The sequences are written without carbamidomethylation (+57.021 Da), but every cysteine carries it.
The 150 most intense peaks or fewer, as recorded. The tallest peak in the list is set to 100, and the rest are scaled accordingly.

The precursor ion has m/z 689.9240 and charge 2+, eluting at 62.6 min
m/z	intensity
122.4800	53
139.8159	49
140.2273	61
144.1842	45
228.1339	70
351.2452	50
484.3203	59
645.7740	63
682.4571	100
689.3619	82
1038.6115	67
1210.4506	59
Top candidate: INLENLVVPVLR 0.90
Modifications: none; Molecular formula: C63H111N17O17; Calculated monoisotopic mass: 1377.8344 Da; Mass error: -0.7 ppm; Cleavages seen: 4 of 11; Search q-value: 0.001; Protein match: Dymeclin (C47D12.2, Q18668); Location: 390-401; Species: Caenorhabditis elegans; Residues the ladder does not order: I1-N2, E4-L6, P9-R12
Fragment assignments:
484.3203,y4
682.4571,y6
1038.6115,y9
228.1339,b2

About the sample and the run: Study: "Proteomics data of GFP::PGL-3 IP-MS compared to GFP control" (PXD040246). Organism: Caenorhabditis elegans. The sample: material: embryos; treatment: heat stress (26 °C); extract: GFP-Trap immunoprecipitation. Protease for the digest: trypsin. The instrument was Orbitrap Exploris 480, and the fragmentation method was HCD.